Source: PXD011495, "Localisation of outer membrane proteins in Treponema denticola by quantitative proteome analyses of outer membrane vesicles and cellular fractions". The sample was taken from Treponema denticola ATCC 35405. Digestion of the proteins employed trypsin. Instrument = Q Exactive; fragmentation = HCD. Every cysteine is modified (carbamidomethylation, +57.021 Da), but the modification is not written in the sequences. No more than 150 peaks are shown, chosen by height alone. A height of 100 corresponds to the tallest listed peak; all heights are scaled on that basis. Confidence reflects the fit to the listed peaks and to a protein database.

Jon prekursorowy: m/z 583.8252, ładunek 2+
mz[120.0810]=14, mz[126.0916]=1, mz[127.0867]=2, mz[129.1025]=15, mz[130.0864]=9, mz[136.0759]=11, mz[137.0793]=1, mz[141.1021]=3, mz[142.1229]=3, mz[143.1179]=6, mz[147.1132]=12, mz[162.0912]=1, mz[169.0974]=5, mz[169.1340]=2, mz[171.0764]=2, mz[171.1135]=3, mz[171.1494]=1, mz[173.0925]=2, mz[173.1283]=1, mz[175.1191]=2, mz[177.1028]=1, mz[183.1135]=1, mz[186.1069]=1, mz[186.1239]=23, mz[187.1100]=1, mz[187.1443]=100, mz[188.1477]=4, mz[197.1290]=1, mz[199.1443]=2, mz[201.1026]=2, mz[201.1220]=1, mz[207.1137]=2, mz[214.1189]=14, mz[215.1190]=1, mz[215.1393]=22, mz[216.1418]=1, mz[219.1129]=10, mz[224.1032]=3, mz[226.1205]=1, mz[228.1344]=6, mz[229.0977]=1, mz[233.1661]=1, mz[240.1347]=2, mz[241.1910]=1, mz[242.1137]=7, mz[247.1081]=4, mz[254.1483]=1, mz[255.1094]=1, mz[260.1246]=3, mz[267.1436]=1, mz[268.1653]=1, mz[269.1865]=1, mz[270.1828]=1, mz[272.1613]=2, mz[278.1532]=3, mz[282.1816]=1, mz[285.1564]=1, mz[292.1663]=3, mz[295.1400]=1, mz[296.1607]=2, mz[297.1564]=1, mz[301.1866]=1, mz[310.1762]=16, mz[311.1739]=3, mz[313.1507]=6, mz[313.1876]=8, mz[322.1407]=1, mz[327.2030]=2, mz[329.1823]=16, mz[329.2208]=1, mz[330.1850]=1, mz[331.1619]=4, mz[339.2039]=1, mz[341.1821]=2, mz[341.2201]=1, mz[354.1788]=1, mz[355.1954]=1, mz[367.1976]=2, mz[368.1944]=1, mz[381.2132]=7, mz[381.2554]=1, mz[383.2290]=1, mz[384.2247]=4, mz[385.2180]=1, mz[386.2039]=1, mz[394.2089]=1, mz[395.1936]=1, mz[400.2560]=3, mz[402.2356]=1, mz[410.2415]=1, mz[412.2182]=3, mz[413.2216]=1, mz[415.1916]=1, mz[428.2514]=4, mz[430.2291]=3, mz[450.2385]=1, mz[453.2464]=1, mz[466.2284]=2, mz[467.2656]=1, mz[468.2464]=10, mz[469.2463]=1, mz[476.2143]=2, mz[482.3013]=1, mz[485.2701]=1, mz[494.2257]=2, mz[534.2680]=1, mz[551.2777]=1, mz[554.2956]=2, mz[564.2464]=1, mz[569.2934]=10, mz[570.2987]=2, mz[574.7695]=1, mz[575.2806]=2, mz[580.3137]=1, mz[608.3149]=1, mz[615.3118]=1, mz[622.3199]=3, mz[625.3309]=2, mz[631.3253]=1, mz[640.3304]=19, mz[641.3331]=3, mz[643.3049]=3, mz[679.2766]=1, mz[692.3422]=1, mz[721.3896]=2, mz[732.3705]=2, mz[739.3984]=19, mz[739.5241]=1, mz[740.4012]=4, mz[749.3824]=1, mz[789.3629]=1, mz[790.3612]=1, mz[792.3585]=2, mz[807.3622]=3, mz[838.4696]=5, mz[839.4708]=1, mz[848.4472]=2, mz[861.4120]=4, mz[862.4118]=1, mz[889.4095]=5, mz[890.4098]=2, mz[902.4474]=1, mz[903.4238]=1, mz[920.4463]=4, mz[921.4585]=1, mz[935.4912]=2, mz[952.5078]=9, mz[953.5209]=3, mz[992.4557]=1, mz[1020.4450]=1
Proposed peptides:
1. TLNVVATSAYK (prob. 0.99)
Calculated mass: 1165.6343 Da; Precursor mass error: +1.3 ppm; Bond coverage: 9 of 10; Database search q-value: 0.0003; Protein: ABC transporter, periplasmic substrate-binding protein (TDE_0386, Q73QQ7); Protein positions: 35-45; Observed mass: 1165.636 Da
Ion assignments:
a2 187.14
NV-CO internal 186.12
b2 215.14
y7 739.40
y6 640.33
b3 329.18
y2 310.18
y1-H2O 129.10
NV internal 214.12
y1 147.11
imm Y 136.08
y4 468.25
y5 569.29
y1-NH3 130.09
y9 952.51
NVV internal 313.19
ATS-H2O internal 242.11
y3 381.21
LN internal 228.13
VA-CO internal 143.12
y8 838.47
a2 isotope 188.15
ATSA internal 331.16
b4 428.25
NVVA internal 384.22
y7 isotope 740.40
VA internal 171.11
b3-H2O 311.17
y6 isotope 641.33
y2-H2O 292.17
ATS internal 260.12
y6-H2O 622.32
a4 400.26
VV internal 199.14
VAT internal 272.16
y5 isotope 570.30
y9-NH3 935.49
AT internal 173.09
y7-H2O 721.39
LNV internal 327.20
y8 isotope 839.47
b2-H2O 197.13
b3 isotope 330.19
y4-H2O 450.24
VAT-H2O internal 254.15
VVA internal 270.18
b2 isotope 216.14
y4 isotope 469.25
VV-CO internal 171.15
y5-H2O 551.28
a3 301.19
imm Y isotope 137.08
b4-H2O 410.24
SAY internal 322.14